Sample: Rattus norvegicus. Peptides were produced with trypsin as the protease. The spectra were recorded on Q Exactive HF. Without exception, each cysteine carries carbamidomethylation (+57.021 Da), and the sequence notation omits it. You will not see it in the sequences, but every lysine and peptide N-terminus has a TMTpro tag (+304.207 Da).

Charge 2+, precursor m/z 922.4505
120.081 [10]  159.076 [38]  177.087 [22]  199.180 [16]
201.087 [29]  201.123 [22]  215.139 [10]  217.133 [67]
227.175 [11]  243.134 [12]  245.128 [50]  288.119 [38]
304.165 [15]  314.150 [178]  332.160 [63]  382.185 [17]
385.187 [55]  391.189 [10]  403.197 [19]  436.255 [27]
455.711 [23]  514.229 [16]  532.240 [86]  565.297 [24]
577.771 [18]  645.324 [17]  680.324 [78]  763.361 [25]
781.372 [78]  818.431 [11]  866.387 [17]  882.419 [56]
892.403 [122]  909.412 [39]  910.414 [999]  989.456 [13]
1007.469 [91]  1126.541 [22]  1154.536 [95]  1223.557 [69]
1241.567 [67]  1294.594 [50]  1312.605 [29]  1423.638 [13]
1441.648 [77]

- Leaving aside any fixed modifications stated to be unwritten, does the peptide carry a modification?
  No modifications to list.

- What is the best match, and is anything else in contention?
  MEDTEPFSAELLSA [very strong]

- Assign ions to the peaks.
  b(5) at 910.414, internal PFS-H2O at 314.150, b(5)-H2O at 892.403, b(7) at 1154.536, b(6) at 1007.469, internal PFSAE at 532.240, b(4) at 781.372, b(3) at 680.324, b(10) at 1441.648, b(8)-H2O at 1223.557, internal PF-CO at 217.133, b(8) at 1241.567, internal PFS at 332.160, a(5) at 882.419, b(9)-H2O at 1294.594, internal PF at 245.128, internal SAE at 288.119, y(2)-H2O at 159.076, b(9) at 1312.605, internal AE at 201.087, b(1) at 436.255, b(4)-H2O at 763.361, b(2) at 565.297, internal LS at 201.123, a(7) at 1126.541, y(2) at 177.087, internal PFSA at 403.197, internal PFSAEL at 645.324, internal LL-CO at 199.180, b(6)-H2O at 989.456, b(10)-H2O at 1423.638, internal EL at 243.134, internal LL at 227.175, internal EL-CO at 215.139, imm F at 120.081

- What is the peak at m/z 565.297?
  Peak m/z 565.297 -> b(2): the first 2 residues (ME), charge 1+.